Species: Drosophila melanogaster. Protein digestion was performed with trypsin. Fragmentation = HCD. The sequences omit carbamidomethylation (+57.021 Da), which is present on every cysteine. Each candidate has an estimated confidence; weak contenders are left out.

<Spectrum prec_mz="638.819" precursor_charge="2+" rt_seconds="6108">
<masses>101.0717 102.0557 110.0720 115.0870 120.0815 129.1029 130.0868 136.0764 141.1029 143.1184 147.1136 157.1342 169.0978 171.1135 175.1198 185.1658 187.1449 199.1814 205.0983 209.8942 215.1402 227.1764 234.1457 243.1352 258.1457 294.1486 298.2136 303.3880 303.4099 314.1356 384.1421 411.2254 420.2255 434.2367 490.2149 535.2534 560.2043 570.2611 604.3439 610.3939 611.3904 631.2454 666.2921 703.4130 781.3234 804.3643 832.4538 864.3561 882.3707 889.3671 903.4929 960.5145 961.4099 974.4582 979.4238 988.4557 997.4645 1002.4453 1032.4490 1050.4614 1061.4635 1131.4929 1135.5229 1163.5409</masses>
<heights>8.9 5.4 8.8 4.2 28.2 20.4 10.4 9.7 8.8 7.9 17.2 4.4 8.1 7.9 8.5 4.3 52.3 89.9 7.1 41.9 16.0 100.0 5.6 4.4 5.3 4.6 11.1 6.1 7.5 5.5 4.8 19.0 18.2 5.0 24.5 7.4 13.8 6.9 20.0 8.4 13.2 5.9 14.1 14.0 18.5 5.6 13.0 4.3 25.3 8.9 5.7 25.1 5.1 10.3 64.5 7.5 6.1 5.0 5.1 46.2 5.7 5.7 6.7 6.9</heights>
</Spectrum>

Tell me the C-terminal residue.
Lysine (K)

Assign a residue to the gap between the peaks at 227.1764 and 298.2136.
Observed difference: 71.0372. Matching residue: alanine (A). Residue mass: 71.0371.

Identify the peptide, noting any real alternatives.
ILAPTDMDWSK
Certainty: 99%

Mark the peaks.
147.1136: y1 +K | 234.1457: y2 +S | 420.2255: y3 +W | 535.2534: y4 +D | 666.2921: y5 +M | 781.3234: y6 +D | 882.3707: y7 +T | 979.4238: y8 +P | 490.2149: y8++ | 1050.4614: y9 +A | 1163.5409: y10 +L | 227.1764: b2 +IL | 298.2136: b3 +A | 129.1029: y1-H2O | 130.0868: y1-NH3 | 864.3561: y7-H2O | 961.4099: y8-H2O | 1032.4490: y9-H2O | 199.1814: a2 | 141.1029: internal-AP-CO | 169.0978: internal-AP | 314.1356: internal-PTD | 560.2043: internal-PTDMD
Looks chimeric with: FGLGAEVGISTAR [z=2] - 175.1198: y1 | 205.0983: b2 | 434.2367: y4 | 604.3439: y6 | 703.4130: y7 | 832.4538: y8 | 903.4929: y9 | 960.5145: y10